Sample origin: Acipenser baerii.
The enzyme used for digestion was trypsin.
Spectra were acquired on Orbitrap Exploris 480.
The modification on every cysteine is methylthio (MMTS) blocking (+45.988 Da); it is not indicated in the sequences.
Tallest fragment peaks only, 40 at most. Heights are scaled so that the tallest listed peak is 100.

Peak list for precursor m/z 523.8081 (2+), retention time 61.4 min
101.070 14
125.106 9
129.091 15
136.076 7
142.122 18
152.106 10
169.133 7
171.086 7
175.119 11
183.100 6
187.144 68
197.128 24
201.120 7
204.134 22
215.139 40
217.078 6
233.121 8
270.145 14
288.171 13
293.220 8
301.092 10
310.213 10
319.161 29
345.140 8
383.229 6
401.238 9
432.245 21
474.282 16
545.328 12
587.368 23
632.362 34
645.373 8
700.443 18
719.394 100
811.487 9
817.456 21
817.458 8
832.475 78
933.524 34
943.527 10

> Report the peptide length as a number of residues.
Peptide length = 10 residues.

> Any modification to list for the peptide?
The answer is no.

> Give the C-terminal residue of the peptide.
Lysine, K.

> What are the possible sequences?
  LTLSSLIDGK (confident)

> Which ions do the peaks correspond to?
204.13 is y2 | 319.16 is y3 | 432.25 is y4 | 545.33 is y5 | 632.36 is y6 | 719.39 is y7 | 832.48 is y8 | 933.52 is y9 | 215.14 is b2 | 197.13 is b2-H2O | 310.21 is b3-H2O | 187.14 is a2 | 401.24 is int(LSSL)

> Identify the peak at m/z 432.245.
At m/z 432.245 the ion is y4, which denotes the last 4 residues (IDGK), charge 1+.

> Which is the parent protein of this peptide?
Non-selective voltage-gated ion channel VDAC2 (EOD39_0694, A0A444UNW3, Acipenser ruthenus), residues 474 to 483 (shared; other genes: 2).

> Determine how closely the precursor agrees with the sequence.
Expected m/z 523.8082; deviation -0.3 ppm.

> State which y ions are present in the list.
y2, y3, y4, y5, y6, y7, y8 and y9.